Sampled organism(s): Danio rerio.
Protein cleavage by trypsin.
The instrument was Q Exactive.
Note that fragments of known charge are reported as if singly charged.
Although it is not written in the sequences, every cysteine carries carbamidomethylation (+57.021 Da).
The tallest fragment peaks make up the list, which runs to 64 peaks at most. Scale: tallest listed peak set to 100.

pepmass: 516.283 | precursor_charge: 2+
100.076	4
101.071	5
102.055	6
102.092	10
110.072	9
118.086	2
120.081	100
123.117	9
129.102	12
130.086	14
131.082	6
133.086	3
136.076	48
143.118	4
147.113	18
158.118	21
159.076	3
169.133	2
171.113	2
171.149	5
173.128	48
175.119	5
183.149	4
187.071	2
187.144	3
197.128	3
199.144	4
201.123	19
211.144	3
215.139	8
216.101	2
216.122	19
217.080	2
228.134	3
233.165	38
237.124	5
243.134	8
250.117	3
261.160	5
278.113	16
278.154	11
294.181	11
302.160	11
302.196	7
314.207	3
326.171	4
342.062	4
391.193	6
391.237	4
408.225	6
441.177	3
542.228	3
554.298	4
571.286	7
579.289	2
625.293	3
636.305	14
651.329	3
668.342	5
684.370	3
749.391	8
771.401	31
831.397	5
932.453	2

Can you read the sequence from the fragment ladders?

From precursor m/z 516.283 and charge 2+, the neutral mass comes to 1030.551 Da.

y ions, from the C-terminus, starting at water plus a proton (19.018):
y1 147.113: +128.095 = K
y2 294.181: +147.068 = F
y3 408.225: +114.044 = N
y4 571.286: +163.061 = Y
y5 684.370: +113.084 = L/I
y6 771.401: +87.031 = S
The whole peptide (MH+) lies 260.16 above the last y ion, matching a gap that fits F + L/I (order open)

Sequence with mass gaps: [260.16]SLYNFK. Any L could be I.

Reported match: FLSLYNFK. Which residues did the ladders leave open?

FL accounts for the 260.16 gap (calc. 260.152).
Its calculated mass is 1030.549 Da, and the precursor gives 1030.551.

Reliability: secure
Peak identities:
147.113 → y1
294.181 → y2
408.225 → y3
571.286 → y4
684.370 → y5
771.401 → y6
261.160 → b2
129.102 → y1-H2O
130.086 → y1-NH3
391.193 → y3-NH3
233.165 → a2
173.128 → internal-LS-CO
201.123 → internal-LS
250.117 → internal-YN-CO
278.113 → internal-YN
314.207 → internal-LSL
120.081 → immonium F
136.076 → immonium Y